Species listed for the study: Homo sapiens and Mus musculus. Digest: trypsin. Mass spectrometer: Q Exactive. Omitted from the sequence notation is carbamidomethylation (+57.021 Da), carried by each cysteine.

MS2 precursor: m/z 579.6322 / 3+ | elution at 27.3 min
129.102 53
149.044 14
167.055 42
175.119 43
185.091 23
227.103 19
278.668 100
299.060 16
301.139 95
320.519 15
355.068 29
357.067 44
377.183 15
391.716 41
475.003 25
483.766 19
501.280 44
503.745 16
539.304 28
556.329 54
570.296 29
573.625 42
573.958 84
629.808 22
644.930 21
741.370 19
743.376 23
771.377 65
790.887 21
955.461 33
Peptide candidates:
1. RVENAGGSPSPEPAGRR, 0.90
Modifications: none | Monoisotopic mass: 1735.8714 Da | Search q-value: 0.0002 | Protein match: Radical S-adenosyl methionine domain-containing protein 1, mitochondrial (RSAD1, Q9HA92) | Organism: Homo sapiens | Neutral mass: 1735.875 Da
Fragment ions:
175.119,y1
185.091,int. SP
227.103,int. PE
278.668,y5(2+)
377.183,b8-18(2+)
391.716,y7(2+)
483.766,y9(2+)
539.304,y5-17
556.329,y5
570.296,b5
573.625,precursor-18(3+)
573.958,precursor-17(3+)
741.370,y15(2+)
743.376,a8
771.377,b8
790.887,y16(2+)
955.461,b10